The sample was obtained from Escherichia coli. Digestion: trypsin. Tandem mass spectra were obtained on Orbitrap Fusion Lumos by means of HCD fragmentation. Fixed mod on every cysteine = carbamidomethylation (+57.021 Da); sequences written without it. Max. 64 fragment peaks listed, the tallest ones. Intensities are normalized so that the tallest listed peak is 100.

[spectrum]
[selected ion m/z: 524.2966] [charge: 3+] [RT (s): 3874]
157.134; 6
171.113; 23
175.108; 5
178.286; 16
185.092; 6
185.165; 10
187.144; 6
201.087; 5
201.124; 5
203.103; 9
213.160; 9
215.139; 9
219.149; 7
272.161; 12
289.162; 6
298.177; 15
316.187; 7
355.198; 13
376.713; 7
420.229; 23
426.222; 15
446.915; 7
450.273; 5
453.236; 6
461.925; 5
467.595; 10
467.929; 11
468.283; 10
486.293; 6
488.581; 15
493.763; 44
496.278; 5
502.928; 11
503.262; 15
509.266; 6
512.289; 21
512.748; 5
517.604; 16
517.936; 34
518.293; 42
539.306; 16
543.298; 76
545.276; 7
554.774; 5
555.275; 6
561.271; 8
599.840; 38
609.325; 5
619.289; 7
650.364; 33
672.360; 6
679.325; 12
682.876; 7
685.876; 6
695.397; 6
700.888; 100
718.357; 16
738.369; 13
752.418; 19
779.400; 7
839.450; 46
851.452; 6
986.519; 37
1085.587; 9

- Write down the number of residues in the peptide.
  A total of 15 residues.

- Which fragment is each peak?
  289.162 [y2], 426.222 [y3], 539.306 [y4], 695.397 [y6], 752.418 [y7], 376.713 [y7²⁺], 839.450 [y8], 420.229 [y8²⁺], 986.519 [y9], 493.763 [y9²⁺], 1085.587 [y10], 543.298 [y10²⁺], 599.840 [y11²⁺], 650.364 [y12²⁺], 700.888 [y13²⁺], 467.595 [y13³⁺], 171.113 [b2], 272.161 [b3], 486.293 [b5], 355.198 [b4-H2O], 468.283 [b5-H2O], 518.293 [prec-H2O³⁺], 175.108 [int. TT-CO], 185.092 [int. TT-H2O], 185.165 [int. LV-CO], 187.144 [int. IT-CO], 203.103 [int. TT], 213.160 [int. LV], 215.139 [int. IT], 298.177 [int. ITT-H2O], 316.187 [int. ITT], 467.929 [y13³⁺ iso1]

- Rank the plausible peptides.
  {"GITTLVFSGGVIHNR": "99%"}